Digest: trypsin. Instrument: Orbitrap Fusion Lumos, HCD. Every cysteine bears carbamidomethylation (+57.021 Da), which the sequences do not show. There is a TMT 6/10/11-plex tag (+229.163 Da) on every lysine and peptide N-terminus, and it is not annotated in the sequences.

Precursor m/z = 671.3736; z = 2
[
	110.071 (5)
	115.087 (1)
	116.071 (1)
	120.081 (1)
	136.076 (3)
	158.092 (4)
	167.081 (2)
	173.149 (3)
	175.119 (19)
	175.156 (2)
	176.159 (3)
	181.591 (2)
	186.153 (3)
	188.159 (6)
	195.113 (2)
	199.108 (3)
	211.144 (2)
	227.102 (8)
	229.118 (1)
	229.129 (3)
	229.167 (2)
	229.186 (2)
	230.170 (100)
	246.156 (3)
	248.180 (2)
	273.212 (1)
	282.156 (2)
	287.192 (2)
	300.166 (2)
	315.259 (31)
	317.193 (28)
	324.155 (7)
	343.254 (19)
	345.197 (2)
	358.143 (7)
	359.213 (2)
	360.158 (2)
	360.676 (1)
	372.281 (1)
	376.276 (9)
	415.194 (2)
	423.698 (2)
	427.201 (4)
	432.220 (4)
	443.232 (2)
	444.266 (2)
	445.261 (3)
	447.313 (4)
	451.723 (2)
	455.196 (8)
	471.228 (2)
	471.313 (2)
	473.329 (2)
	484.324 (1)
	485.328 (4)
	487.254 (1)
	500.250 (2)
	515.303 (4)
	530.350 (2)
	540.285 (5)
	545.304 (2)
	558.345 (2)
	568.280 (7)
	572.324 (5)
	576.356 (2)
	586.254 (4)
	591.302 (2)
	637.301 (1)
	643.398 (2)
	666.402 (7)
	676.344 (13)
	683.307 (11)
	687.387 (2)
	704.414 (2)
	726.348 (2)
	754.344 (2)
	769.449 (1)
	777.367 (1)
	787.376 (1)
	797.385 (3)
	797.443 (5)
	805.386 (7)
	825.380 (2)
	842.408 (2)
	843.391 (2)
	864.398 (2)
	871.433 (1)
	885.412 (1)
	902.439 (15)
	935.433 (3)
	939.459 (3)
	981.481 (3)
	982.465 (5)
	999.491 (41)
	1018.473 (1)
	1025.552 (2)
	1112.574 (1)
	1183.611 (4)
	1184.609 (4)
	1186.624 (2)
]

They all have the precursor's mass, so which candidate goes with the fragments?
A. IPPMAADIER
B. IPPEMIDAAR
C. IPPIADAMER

The answer is IPPEMIDAAR, option B. The b and y ion matches total 7 for A, 15 for B and 7 for C.

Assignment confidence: near certain, 99%
Annotation:
y(1)	175.12
y(2)	246.16
y(3)	317.19
y(4)	432.22
y(5)	545.30
y(6)	676.34
y(7)	805.39
y(8)	902.44
y(8)++	451.72
y(9)	999.49
y(9)++	500.25
b(1)	343.25
b(4)	666.40
b(5)	797.44
b(7)	1025.55
y(1)-NH3	158.09
y(2)-NH3	229.13
y(3)-NH3	300.17
y(4)-NH3	415.19
y(7)-H2O	787.38
y(8)-NH3	885.41
y(9)-H2O	981.48
y(9)-NH3	982.47
a(1)	315.26
a(5)	769.45
PP internal	195.11
PE-CO internal	199.11
PE internal	227.10
ID internal	229.12
PPE internal	324.16
PEM internal	358.14
MID internal	360.16
PPEM internal	455.20
PEMI internal	471.23
PPEMI internal	568.28
PEMID internal	586.25
PPEMID internal	683.31
cleaved tag	230.17